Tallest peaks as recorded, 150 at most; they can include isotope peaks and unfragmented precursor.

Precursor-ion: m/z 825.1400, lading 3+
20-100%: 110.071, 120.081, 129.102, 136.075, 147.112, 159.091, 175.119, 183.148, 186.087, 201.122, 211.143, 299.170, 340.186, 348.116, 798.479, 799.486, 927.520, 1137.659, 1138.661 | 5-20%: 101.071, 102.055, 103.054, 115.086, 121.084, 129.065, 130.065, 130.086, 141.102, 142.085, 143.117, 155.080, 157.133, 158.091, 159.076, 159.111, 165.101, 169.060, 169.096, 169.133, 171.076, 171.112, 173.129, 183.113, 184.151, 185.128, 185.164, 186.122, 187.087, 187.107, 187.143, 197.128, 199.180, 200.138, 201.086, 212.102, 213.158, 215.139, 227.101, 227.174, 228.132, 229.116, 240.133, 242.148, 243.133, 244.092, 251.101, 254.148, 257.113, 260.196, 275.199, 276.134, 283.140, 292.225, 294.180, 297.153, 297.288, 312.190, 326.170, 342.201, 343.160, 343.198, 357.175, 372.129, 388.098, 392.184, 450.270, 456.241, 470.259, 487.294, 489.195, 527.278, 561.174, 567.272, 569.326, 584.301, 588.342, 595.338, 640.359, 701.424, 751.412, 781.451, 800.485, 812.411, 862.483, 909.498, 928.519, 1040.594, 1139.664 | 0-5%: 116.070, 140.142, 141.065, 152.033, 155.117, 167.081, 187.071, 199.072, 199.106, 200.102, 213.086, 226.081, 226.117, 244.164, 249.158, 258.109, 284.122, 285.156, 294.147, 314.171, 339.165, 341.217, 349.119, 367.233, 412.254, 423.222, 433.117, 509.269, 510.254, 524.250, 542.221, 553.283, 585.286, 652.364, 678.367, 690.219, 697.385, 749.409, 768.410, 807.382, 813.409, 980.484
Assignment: GQLLDIQVENLIPIEPLTLQAR (high)
Modifications: none
Chemical formula: C111H189N29O34
Error: +1.2 ppm
Matched intensity: 36%
Bonds covered: 14 of 21
From protein: UL16-binding protein 1 (ULBP1, Q9BZM6)
Stretches of unproven order: G1-Q2, V8-I12, L19-A21
Assigned peaks: 175.12 -> y1 | 487.29 -> y4 | 588.34 -> y5 | 701.42 -> y6 | 798.48 -> y7 | 927.52 -> y8 | 1040.59 -> y9 | 1137.66 -> y10 | 569.33 -> y10^2 | 186.09 -> b2 | 299.17 -> b3 | 412.25 -> b4 | 527.28 -> b5 | 640.36 -> b6 | 768.41 -> b7 | 781.45 -> y7-NH3 | 909.50 -> y8-H2O | 169.06 -> b2-NH3 | 509.27 -> b5-H2O | 510.25 -> b5-NH3 | 158.09 -> a2 | 294.18 -> int(PLT-H2O) | 312.19 -> int(PLT) | 340.19 -> int(PIE) | 341.22 -> int(IQV) | 342.20 -> int(LLD) | 343.16 -> int(VEN) | 343.20 -> int(TLQ) | 357.18 -> int(DIQ) | 456.24 -> int(DIQV) | 470.26 -> int(QLLD) | 101.07 -> imm(Q) | 102.06 -> imm(E) | 187.09 -> b2 iso1 | 799.49 -> y7 iso1 | 800.49 -> y7 iso2 | 928.52 -> y8 iso1 | 1138.66 -> y10 iso1 | 1139.66 -> y10 iso2

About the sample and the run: Organism of origin: Homo sapiens. Recorded for this sample: strain: HUVEC (primary human umbilical vein endothelial cells); material: endothelial cells; treatment: interleukin 1-beta; extract: cytoplasmic fraction; method: Q Exactive, data-dependent acquisition, label-free. The proteins had been digested by trypsin. The method of fragmentation was HCD.